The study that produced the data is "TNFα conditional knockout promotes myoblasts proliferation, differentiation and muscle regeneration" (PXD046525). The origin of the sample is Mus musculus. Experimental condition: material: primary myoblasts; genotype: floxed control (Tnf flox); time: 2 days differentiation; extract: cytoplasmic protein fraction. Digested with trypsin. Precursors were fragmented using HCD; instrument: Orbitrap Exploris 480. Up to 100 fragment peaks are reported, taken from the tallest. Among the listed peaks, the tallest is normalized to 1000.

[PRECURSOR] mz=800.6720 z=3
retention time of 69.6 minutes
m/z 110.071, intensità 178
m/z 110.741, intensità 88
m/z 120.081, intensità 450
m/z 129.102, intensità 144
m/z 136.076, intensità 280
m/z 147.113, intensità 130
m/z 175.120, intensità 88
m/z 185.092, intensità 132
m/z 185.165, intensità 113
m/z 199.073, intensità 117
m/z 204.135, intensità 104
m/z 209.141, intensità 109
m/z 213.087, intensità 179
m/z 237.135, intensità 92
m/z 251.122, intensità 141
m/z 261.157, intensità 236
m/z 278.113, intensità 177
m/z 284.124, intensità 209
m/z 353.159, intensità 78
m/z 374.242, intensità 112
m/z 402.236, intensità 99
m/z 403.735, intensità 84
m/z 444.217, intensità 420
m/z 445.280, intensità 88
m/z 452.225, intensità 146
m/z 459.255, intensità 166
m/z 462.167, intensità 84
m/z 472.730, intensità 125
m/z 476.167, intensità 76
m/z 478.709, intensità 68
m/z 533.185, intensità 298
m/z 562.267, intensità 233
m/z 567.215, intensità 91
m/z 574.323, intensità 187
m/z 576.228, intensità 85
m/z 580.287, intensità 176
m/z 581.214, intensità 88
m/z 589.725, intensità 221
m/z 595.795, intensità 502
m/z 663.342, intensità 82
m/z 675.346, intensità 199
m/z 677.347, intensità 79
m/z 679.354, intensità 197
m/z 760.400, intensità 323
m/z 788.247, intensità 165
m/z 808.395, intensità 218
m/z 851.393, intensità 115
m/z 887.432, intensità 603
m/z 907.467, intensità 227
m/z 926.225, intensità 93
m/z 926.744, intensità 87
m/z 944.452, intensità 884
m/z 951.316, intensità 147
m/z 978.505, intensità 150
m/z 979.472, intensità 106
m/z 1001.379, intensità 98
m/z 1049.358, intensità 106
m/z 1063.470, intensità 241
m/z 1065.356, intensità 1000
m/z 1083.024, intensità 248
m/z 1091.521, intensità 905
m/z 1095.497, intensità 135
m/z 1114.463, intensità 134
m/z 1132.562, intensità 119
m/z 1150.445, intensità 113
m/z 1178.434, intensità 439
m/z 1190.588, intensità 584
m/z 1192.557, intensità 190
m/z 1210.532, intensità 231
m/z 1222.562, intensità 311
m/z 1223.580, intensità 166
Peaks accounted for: 110.071: immonium H; 120.081: immonium F; 129.102: y1-H2O; 136.076: immonium Y; 147.113: y1; 185.092: PD-CO internal; 199.073: b2-CH4SO; 213.087: PD internal; 278.113: YN internal; 402.236: y4; 444.217: y9^2+; 459.255: y5; 472.730: y10^2+; 476.167: b8^2+; 533.185: b9^2+; 562.267: y6; 581.214: b10-NH3^2+; 589.725: b10^2+; 675.346: y7; 788.247: b7; 887.432: y9; 944.452: y10; 951.316: b8; 1065.356: b9; 1091.521: y11; 1150.445: a10; 1178.434: b10; 1222.562: y12
Proposed peptides: {"DM(ox)HGDSEYNIMFGPDICGPGTK": "fairly confident"}
Formula: C101H150N26O36S3
Calculated mass: 2398.9868 Da
Share of listed intensity explained: 55%
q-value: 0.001
Species: Mus musculus
Residues the ladder does not order: D1-E7, P14-D15, P19-T21